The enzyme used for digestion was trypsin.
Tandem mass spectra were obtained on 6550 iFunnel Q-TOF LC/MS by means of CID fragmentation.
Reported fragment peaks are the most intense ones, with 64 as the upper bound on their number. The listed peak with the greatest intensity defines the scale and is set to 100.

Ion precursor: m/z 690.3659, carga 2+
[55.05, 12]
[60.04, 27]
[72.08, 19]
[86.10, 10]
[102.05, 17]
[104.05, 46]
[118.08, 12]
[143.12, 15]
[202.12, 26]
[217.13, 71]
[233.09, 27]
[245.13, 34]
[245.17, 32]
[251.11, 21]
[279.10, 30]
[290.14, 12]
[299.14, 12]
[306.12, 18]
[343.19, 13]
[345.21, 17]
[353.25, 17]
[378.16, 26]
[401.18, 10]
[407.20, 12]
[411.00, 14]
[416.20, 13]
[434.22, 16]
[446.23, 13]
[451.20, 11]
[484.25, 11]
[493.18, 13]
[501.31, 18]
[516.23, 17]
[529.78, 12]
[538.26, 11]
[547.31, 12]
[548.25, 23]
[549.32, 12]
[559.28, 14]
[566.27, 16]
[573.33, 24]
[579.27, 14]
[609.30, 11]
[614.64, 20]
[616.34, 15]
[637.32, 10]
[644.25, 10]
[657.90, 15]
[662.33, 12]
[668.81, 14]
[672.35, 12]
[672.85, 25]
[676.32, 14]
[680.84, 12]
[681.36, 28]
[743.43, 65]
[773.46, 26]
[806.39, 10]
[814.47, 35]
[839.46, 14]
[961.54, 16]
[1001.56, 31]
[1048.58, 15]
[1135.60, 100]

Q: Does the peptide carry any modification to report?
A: No, none.

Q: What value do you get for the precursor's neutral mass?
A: 1378.717 Da. Working: subtract the proton mass 1.00728 from the m/z, then multiply by 2.

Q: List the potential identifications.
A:
1. MLSSFAPVISAEK	0.99

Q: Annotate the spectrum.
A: imm S at 60.04; imm V at 72.08; imm L/I at 86.10; imm M at 104.05; a2+ at 217.13; b2+ at 245.13; b4-H2O+ at 401.18; y4+ at 434.22; y5+ at 547.31; b5-H2O+ at 548.25; b5+ at 566.27; y12-NH3++ at 616.34; p-H2O++ at 681.36; y7+ at 743.43; y8+ at 814.47; y9+ at 961.54; y10+ at 1048.58; y11+ at 1135.60

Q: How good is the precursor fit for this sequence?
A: We calculate m/z 690.3656, so the error is +0.4 ppm.

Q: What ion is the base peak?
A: Ion y11+ is the peak at m/z 1135.60: the last 11 residues (SSFAPVISAEK), charge 1+.

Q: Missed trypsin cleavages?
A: None were missed.

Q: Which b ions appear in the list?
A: b2 and b5.